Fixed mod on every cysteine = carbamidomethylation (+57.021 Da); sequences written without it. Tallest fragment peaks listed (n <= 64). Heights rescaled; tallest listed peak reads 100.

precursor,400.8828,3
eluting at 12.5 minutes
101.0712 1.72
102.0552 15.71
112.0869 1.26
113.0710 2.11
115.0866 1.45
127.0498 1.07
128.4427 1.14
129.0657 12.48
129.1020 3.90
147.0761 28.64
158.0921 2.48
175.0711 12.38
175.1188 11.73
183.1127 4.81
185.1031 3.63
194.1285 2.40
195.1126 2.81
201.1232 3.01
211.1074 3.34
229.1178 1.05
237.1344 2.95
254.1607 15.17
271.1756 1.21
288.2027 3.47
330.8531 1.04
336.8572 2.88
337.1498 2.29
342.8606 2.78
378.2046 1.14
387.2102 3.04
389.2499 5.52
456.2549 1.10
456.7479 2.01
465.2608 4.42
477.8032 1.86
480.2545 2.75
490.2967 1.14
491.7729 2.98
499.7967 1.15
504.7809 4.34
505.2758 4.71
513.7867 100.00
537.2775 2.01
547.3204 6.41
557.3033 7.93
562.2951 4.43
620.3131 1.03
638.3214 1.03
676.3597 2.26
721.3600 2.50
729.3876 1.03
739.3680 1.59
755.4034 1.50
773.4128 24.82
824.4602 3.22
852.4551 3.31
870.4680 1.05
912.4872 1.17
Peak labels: immonium E at 102.06, immonium R-NH3 at 112.09, a2 at 147.08, y1-NH3 at 158.09, b2 at 175.07, y1 at 175.12, internal PR at 254.16, y2-NH3 at 271.18, y2 at 288.20, y9(3+) at 342.86, y7-H2O(2+) at 378.20, y7(2+) at 387.21, y3 at 389.25, y8-H2O(2+) at 456.25, y8-NH3(2+) at 456.75, y8(2+) at 465.26, internal PRPE at 480.25, y4 at 490.30, y9-H2O(2+) at 504.78, y9-NH3(2+) at 505.28, y9(2+) at 513.79, internal PRPEG at 537.28, y5 at 547.32, y10(2+) at 557.30, internal PRPEGT at 638.32, y6 at 676.36, y7-H2O at 755.40, y7 at 773.41, y8-NH3 at 912.49
Proposed sequence: SSPRPEGTTLR
Certainty: 99%
Calculated mass: 1199.6258 Da
Intensity explained: 78%
Source protein: Striated muscle preferentially expressed protein kinase (SPEG, Q15772)
Measured neutral mass: 1199.627 Da

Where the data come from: The sample under study is from Homo sapiens. Experimental condition: material: right atrium biopsy; clinical group: mitral valve regurgitation; fraction: 4. For digestion, trypsin was used. MS/MS on Q Exactive, fragmentation by HCD.